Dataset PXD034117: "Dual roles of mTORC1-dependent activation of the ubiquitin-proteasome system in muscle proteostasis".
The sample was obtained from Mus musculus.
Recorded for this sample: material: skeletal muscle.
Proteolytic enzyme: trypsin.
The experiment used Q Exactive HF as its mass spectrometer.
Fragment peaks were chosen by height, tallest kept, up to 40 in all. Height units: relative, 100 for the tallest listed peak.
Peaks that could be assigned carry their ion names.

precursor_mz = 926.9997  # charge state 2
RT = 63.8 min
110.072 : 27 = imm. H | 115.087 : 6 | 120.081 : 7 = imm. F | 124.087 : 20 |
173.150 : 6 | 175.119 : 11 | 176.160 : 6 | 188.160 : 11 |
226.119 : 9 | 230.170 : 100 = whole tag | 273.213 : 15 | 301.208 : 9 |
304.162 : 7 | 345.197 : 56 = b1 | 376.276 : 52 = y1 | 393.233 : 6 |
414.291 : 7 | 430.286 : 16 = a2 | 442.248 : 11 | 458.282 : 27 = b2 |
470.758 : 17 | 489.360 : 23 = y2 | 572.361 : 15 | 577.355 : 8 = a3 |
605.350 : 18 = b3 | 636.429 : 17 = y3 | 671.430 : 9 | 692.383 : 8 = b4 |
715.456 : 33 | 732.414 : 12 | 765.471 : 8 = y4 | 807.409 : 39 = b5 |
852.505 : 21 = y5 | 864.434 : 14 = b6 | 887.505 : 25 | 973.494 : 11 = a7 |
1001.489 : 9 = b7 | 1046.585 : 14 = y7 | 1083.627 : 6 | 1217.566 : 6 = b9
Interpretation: [TMT6plex]-DLFSDGHSEFLK[TMT6plex]
Estimated confidence: secure
PTMs: a TMT 6/10/11-plex tag on the N-terminus and a TMT 6/10/11-plex tag on K12 | Chemical formula: C79[13C]8H131N17[15N]2O25 | Calculated mass: 1851.9773 Da | Mass error: +4.1 ppm | Explained intensity: 66% | Bonds covered: 11 of 11 | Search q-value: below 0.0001 | Protein: Protein disulfide-isomerase A3 (Pdia3, P27773) | Residues: 162-173 | Measured neutral mass: 1851.985 Da | Residues whose order the peaks leave open: none